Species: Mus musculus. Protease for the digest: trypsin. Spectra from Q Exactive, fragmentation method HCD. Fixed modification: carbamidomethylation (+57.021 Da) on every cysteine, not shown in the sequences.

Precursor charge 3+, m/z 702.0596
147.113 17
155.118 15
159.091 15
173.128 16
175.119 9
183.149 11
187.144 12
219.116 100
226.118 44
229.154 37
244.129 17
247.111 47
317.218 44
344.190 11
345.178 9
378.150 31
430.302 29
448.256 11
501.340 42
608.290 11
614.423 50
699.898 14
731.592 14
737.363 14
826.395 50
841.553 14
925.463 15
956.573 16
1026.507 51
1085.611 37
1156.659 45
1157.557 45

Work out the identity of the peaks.
147.11 (y1), 317.22 (y3), 430.30 (y4), 501.34 (y5), 614.42 (y6), 841.55 (y8), 956.57 (y9), 1085.61 (y10), 1156.66 (y11), 699.90 (y12++), 244.13 (b2), 345.18 (b3), 226.12 (b2-H2O), 737.36 (b12-NH3++), 344.19 (int. TK[+114.0429])

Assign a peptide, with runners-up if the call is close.
DKTIFTK[+114.0429]AEDNLLALGLK
Confidence: very strong
Alternatives: none in contention

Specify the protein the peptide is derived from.
GON-4-like protein (Gon4l, Q9DB00), residues 831 to 848.

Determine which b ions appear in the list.
b2 and b3.

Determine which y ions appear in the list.
y1, y3, y4, y5, y6, y8, y9, y10, y11 and y12.